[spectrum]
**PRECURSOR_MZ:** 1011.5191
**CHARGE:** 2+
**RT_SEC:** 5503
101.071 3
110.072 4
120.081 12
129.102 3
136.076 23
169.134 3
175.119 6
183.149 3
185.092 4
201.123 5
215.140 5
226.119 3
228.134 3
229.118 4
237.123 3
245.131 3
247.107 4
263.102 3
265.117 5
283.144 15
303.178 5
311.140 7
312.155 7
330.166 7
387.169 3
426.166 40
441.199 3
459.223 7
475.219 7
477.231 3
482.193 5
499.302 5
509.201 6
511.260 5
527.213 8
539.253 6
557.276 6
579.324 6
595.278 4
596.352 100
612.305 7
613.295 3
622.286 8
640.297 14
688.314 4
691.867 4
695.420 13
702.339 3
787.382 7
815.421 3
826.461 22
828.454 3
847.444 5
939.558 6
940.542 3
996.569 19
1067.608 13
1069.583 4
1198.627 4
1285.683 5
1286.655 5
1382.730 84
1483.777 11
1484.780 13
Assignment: YFDLTPSMAGIMVPPVQR (very strong, 99%)
Precursor mass error: +6.0 ppm
Explained intensity: 81%
Cleavages seen: 13 of 17
Protein's organism: Homo sapiens
Measured neutral mass: 2021.024 Da
Stretches of unproven order: Y1-F2, S7-M8, G10-I11, P15-V16
Peak assignments:
Imm-Q	101.07
Imm-F	120.08
Imm-Y	136.08
y1	175.12
internal-PS	185.09
internal-DL-CO	201.12
internal-LT	215.14
internal-VQ	228.13
internal-DL	229.12
internal-IM	245.13
internal-FD	263.10
a2	283.14
y2	303.18
b2	311.14
internal-DLT-H2O	312.16
internal-DLT	330.17
internal-PSMA	387.17
b3	426.17
y4	499.30
b4	539.25
internal-PSMAGI	557.28
y5-NH3	579.32
y5	596.35
a5	612.31
b5-H2O	622.29
b5	640.30
y13²⁺	691.87
y6	695.42
y7	826.46
y16-H2O²⁺	847.44
y9	996.57
y10	1067.61
y12	1285.68
y13	1382.73
y14	1483.78
y14 M+1	1484.78

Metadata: The analysed material came from Homo sapiens. The sample: extract: whole proteome; method: triplex SILAC (light/medium/heavy), basic reversed-phase fractionation, Q Exactive; silac mix: light DMSO, medium lenalidomide 1 uM, heavy lenalidomide 10 uM; fraction: 06. The enzyme used for digestion was trypsin. The data were collected using HCD fragmentation.